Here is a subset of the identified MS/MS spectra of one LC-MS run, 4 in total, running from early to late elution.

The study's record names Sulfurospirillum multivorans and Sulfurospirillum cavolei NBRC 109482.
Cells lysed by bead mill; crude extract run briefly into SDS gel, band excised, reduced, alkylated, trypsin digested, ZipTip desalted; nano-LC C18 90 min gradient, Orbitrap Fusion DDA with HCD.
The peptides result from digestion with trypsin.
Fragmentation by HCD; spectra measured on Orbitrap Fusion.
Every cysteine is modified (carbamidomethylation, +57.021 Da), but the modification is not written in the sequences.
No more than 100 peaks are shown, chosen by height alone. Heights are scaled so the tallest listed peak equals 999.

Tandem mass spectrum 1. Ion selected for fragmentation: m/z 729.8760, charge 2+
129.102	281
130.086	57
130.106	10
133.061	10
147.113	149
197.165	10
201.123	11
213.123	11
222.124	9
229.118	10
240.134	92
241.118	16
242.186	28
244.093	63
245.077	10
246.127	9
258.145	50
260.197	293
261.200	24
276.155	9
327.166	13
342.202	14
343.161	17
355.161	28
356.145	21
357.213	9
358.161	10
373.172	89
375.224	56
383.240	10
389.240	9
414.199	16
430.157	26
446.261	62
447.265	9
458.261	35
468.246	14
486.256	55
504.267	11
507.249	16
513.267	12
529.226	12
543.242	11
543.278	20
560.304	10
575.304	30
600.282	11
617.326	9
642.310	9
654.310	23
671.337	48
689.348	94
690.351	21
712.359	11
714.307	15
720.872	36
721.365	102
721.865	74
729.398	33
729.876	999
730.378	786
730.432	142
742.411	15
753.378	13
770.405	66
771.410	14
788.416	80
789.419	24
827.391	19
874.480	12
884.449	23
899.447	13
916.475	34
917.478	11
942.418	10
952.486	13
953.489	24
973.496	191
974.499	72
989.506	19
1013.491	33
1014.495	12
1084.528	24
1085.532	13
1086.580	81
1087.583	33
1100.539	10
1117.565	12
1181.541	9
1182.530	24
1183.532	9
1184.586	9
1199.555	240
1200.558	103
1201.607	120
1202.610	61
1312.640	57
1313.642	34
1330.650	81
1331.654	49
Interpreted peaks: y(1)-H2O 129.10, y(1)-NH3 130.09, y(1)-H2O M+1 130.11, y(1) 147.11, int(DL-CO) 201.12, int(DL) 229.12, b(2)-H2O 240.13, b(2)-NH3 241.12, y(2)-H2O 242.19, int(ED) 245.08, b(2) 258.15, y(2) 260.20, y(2) M+1 261.20, b(6)-H2O^2 327.17, b(3)-H2O 355.16, b(3)-NH3 356.15, y(3)-H2O 357.21, int(EDL) 358.16, b(3) 373.17, y(3) 375.22, int(DLGQ) 414.20, int(NEAD) 430.16, y(4) 446.26, y(4) M+1 447.27, a(4) 458.26, b(4)-H2O 468.25, b(4) 486.26, b(9)^2 507.25, b(5) 543.28, y(5) 575.30, b(11)^2 600.28, b(6)-NH3 654.31, b(6) 671.34, y(6) 689.35, y(6) M+1 690.35, precursor-H2O^2 720.87, precursor-NH3^2 721.37, precursor-NH3^2 M+1 721.87, precursor^2 729.88, precursor^2 M+1 730.38, a(7) 742.41, b(7)-NH3 753.38, b(7) 770.41, b(7) M+1 771.41, y(7) 788.42, y(7) M+1 789.42, b(8) 884.45, y(8)-NH3 899.45, y(8) 916.48, y(8) M+1 917.48, y(9) 973.50, y(9) M+1 974.50, b(9) 1013.49, b(9) M+1 1014.50, b(10) 1084.53, b(10) M+1 1085.53, y(10) 1086.58, y(10) M+1 1087.58, b(11)-H2O 1181.54, b(11)-NH3 1182.53, b(11)-NH3 M+1 1183.53, y(11)-NH3 1184.59, b(11) 1199.56, b(11) M+1 1200.56, y(11) 1201.61, y(11) M+1 1202.61, b(12) 1312.64, b(12) M+1 1313.64, y(12) 1330.65, y(12) M+1 1331.65
Plausible peptides:
* KEDLGQVNEADLK (confidence 0.99)
Species: Sulfurospirillum multivorans | Observed mass: 1457.737 Da
Another precursor seems to contribute: DQVQDGAYTVHVK, charge 2, m/z 730.36; its peaks: b(2) 244.09, b(3) 343.16, y(3) 383.24, b(7) 714.31, y(8) 874.48, y(9) 989.51, y(10) 1117.57

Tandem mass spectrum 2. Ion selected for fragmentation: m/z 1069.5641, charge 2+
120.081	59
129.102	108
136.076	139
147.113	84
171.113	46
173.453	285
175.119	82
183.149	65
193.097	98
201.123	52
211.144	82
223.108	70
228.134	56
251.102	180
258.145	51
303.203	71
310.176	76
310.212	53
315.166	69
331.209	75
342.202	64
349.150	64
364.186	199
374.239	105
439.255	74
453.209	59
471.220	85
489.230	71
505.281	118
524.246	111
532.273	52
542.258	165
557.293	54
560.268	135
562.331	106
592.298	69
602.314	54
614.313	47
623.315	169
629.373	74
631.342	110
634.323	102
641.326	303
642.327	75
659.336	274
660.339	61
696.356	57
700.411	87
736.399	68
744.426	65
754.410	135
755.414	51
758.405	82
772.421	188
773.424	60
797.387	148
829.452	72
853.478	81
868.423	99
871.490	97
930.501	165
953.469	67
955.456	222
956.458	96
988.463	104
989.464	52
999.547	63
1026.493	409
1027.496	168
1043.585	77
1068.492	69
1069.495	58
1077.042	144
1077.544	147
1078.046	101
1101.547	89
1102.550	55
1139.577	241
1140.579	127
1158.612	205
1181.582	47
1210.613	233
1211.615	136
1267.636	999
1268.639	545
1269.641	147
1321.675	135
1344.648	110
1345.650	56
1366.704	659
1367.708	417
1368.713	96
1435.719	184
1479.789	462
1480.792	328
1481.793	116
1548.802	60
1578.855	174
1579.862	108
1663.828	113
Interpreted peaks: y(1)-H2O 129.10, Imm-Y 136.08, y(1) 147.11, b(2) 171.11, b(3) 228.13, int(LGS) 258.15, y(3) 303.20, b(4) 315.17, y(4) 374.24, b(6)-H2O 471.22, b(6) 489.23, y(5) 505.28, a(7) 532.27, b(7)-H2O 542.26, b(7) 560.27, a(8) 631.34, y(6) 634.32, b(8)-H2O 641.33, b(8)-H2O M+1 642.33, b(8) 659.34, b(8) M+1 660.34, a(9) 744.43, b(9)-H2O 754.41, b(9)-H2O M+1 755.41, b(9) 772.42, b(9) M+1 773.42, y(7) 797.39, b(10)-H2O 853.48, y(8) 868.42, b(10) 871.49, y(9) 955.46, y(9) M+1 956.46, b(12) 999.55, y(10) 1026.49, y(10) M+1 1027.50, y(11) 1139.58, y(11) M+1 1140.58, y(12) 1210.61, y(12) M+1 1211.62, y(13) 1267.64, y(13) M+1 1268.64, y(13) M+2 1269.64, y(14) 1366.70, y(14) M+1 1367.71, y(14) M+2 1368.71, y(15) 1479.79, y(15) M+1 1480.79, y(15) M+2 1481.79, y(16) 1578.86, y(16) M+1 1579.86
Plausible peptides:
* GLGSSSAVIVGAIASAYEMAGVK (confidence 0.99)
Species: Sulfurospirillum multivorans | Observed mass: 2137.114 Da
Another precursor seems to contribute: SYLIDLNYDITEAANIGVR, charge 2, m/z 1070.55; its peaks: y(1) 175.12, b(2) 251.10, y(3) 331.21, b(3) 364.19, b(5) 592.30, y(6) 629.37, y(7) 700.41, y(8) 829.45, y(9) 930.50, y(10) 1043.59, y(11) 1158.61, y(12) 1321.68, y(13) 1435.72, y(14) 1548.80, y(15) 1663.83

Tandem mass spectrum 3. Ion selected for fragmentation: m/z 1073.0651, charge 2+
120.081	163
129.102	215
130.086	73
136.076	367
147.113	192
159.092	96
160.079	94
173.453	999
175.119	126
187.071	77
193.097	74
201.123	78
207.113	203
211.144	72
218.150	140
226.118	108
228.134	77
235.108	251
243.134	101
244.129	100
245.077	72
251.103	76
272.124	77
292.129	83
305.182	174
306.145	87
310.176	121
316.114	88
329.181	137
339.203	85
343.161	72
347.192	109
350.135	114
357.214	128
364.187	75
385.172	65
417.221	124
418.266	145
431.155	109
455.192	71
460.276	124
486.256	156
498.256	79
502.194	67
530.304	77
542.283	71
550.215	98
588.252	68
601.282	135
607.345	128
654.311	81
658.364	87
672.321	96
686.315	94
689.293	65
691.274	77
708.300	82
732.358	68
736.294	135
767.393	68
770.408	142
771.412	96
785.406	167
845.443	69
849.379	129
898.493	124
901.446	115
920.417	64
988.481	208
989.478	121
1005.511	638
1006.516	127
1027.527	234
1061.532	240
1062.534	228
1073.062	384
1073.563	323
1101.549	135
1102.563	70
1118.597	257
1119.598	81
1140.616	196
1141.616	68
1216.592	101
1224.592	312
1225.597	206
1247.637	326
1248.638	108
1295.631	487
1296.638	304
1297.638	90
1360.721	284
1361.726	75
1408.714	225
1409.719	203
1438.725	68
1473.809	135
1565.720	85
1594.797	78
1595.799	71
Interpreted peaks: y(1)-H2O 129.10, y(1)-NH3 130.09, y(1) 147.11, b(2)-H2O 226.12, b(2) 244.13, y(3) 305.18, int(EDA) 316.11, b(3)-H2O 339.20, b(3) 357.21, y(4) 418.27, b(4) 486.26, int(PEMMV) 588.25, b(5) 601.28, b(6)-H2O 654.31, b(6) 672.32, b(7)-H2O 767.39, b(7) 785.41, b(8) 898.49, y(9)-NH3 988.48, y(9)-NH3 M+1 989.48, y(9) 1005.51, y(9) M+1 1006.52, b(9) 1027.53, precursor^2 1073.06, precursor^2 M+1 1073.56, y(10) 1118.60, y(10) M+1 1119.60, b(10) 1140.62, b(10) M+1 1141.62, y(11) 1247.64, y(11) M+1 1248.64, y(12) 1360.72, y(12) M+1 1361.73, y(13) 1473.81
Plausible peptides:
* DKLEDALLEIPEMMVIGTK (confidence 0.99)
Species: Sulfurospirillum multivorans | Observed mass: 2144.116 Da

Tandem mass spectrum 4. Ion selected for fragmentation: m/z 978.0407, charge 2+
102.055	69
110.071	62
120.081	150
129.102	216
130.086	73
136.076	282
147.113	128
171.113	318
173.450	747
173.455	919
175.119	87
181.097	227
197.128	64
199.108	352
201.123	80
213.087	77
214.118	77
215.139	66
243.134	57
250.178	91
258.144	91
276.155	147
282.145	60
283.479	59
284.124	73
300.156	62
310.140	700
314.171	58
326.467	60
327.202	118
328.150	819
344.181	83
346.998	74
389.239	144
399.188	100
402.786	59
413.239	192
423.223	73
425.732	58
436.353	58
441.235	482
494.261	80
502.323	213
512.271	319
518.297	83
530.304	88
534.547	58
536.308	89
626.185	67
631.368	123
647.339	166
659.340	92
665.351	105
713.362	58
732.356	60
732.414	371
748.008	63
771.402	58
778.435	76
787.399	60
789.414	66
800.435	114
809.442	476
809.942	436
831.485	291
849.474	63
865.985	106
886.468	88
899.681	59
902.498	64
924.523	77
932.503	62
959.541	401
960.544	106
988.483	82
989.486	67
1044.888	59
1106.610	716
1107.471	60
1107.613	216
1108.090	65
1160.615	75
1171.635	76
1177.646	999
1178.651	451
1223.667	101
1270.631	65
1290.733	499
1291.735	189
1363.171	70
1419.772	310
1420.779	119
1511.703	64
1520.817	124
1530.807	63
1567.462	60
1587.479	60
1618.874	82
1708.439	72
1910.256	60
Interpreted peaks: Imm-E 102.06, Imm-F 120.08, y(1)-H2O 129.10, y(1)-NH3 130.09, y(1) 147.11, a(2) 197.13, y(2)-H2O 258.14, y(2) 276.16, int(PTE-H2O) 310.14, int(EIA) 314.17, int(PTE) 328.15, int(TEI) 344.18, y(3) 389.24, int(IPTE) 441.24, y(4) 502.32, int(PTEIA) 512.27, b(5)-H2O 518.30, b(5) 536.31, y(5) 631.37, b(6)-H2O 647.34, int(PTEIAF) 659.34, b(6) 665.35, y(6) 732.41, b(7) 778.44, y(14)-H2O^2 800.44, y(14)^2 809.44, y(14)^2 M+1 809.94, y(7) 831.49, b(8) 849.47, y(15)^2 865.99, y(8) 959.54, y(8) M+1 960.54, y(9) 1106.61, y(9) M+1 1107.61, y(10)-NH3 1160.62, y(10) 1177.65, y(10) M+1 1178.65, b(11) 1223.67, y(11) 1290.73, y(11) M+1 1291.74, y(12) 1419.77, y(12) M+1 1420.78, y(13) 1520.82
Plausible peptides:
* [-17.0265]-QIIPTEIAFQVTELLEK (confidence 0.99)
Species: Sulfurospirillum multivorans | Observed mass: 1954.067 Da